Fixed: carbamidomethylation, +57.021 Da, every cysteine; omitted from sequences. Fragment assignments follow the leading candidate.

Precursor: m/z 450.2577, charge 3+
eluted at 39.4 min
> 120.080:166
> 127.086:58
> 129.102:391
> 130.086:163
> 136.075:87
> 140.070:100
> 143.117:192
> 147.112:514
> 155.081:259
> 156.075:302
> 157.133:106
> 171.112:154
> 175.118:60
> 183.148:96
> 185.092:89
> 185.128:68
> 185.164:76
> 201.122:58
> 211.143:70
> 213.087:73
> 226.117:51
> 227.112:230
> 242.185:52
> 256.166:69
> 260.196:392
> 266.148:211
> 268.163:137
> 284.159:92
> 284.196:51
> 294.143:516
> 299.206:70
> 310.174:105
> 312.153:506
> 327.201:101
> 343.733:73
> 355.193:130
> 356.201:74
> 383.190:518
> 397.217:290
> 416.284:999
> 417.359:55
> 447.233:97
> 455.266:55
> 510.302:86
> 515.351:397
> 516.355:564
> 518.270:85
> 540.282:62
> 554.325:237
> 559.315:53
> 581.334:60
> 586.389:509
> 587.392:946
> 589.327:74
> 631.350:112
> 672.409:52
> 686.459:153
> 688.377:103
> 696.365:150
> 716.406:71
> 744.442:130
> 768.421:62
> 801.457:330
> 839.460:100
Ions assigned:
mz,ion
156.075,y1
227.112,y2
397.217,y4
510.302,y5
581.334,y6
696.365,y7
554.325,b6
327.201,b7²⁺
768.421,b8
839.460,b9
ID: SKGPALVDAIGIAH
Reliability: highly likely
Modified residues: none
Chemical formula: C60H101N17O18
Calculated mass: 1347.7510 Da
Cleavages seen: 7 of 13
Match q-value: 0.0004
Protein: Probable S-adenosylmethionine synthase 5 (sams-5, Q27522)
Location: 391-404
Neutral mass: 1347.751 Da

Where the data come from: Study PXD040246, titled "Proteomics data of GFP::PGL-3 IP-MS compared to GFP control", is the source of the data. Sample origin: Caenorhabditis elegans. Conditions of this sample: material: embryos; treatment: heat stress (26 °C); extract: GFP-Trap immunoprecipitation. Proteins were subjected to digestion with trypsin. Fragment spectra were generated by HCD and measured on Orbitrap Exploris 480.